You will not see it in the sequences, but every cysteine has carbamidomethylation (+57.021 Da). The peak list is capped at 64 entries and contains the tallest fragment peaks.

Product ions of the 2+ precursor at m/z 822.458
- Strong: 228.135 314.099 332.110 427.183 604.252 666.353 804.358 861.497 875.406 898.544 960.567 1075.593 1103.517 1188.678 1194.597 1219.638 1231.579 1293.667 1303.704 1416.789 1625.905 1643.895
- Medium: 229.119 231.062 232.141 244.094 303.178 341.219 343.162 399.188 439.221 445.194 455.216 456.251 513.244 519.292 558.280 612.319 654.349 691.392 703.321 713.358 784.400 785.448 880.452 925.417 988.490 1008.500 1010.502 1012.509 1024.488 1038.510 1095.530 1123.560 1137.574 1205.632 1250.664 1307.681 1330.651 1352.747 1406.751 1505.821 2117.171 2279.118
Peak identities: 232.141 y2; 303.178 y3; 691.392 y6; 861.497 y8; 960.567 y9; 1075.593 y10; 1188.678 y11; 1303.704 y12; 1416.789 y13; 228.135 b2; 341.219 b3; 456.251 b4; 439.221 b4-17; 666.353 b6-18
Rank 1: QVLDLDVGLFQLAGR (0.99)
Mods: none | Formula: C74H122N20O22 | Calculated monoisotopic mass: 1642.9043 Da | Taxon: Enterobacter cloacae

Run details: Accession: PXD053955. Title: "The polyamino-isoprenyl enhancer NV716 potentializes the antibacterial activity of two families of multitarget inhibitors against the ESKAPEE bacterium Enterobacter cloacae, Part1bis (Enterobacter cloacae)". Sample origin: Enterobacter cloacae. Experimental condition: strain: ATCC 23355; material: cell lysate; extract: streptavidin enrichment of click-labelled proteins. The digesting enzyme was trypsin. Which instrument? Q Exactive Plus. Multiply charged fragments may be listed at their singly charged m/z, since the data were charge-deconvoluted.